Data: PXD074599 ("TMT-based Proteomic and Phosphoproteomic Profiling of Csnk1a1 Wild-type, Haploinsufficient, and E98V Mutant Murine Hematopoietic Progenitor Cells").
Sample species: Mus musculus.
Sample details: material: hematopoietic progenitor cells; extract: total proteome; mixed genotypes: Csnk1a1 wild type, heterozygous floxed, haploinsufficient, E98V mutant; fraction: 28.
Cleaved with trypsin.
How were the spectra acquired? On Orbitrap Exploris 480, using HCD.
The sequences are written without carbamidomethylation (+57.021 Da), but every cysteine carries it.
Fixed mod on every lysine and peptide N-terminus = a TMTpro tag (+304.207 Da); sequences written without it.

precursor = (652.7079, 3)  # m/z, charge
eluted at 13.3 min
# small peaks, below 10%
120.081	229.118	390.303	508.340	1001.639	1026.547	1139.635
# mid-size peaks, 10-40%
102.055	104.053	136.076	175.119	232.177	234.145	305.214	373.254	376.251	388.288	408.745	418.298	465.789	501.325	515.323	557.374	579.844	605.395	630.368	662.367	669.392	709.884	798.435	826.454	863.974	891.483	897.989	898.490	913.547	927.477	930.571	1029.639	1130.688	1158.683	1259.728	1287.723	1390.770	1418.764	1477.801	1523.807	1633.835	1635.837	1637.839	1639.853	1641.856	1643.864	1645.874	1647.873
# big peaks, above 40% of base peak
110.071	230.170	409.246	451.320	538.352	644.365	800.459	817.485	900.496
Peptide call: IRQDIVEEMSK (prob. 0.99)
Formula: C72[13C]14H148N18[15N]4O26S | Error: +0.6 ppm | Intensity explained: 57% | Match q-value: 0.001 | From protein: Terminal uridylyltransferase 4 (Tut4, B2RX14) | Residues: 395-405 | Organism: Mus musculus | Measured neutral mass: 1955.102 Da
Interpreted peaks: 102.055 E immonium, 104.053 M immonium, 229.118 int(DI), 305.214 intact tag, 390.303 a1, 409.246 b4 2+, 418.298 b1, 451.320 y1, 465.789 b5 2+, 515.323 b6 2+, 538.352 y2, 557.374 b2-NH3, 579.844 b7 2+, 644.365 b8 2+, 669.392 y3, 709.884 b9 2+, 798.435 y4, 800.459 b4-NH3, 817.485 b4, 913.547 b5-NH3, 927.477 y5, 930.571 b5, 1001.639 a6, 1026.547 y6, 1029.639 b6, 1130.688 a7, 1139.635 y7, 1158.683 b7, 1259.728 a8, 1287.723 b8, 1390.770 a9, 1418.764 b9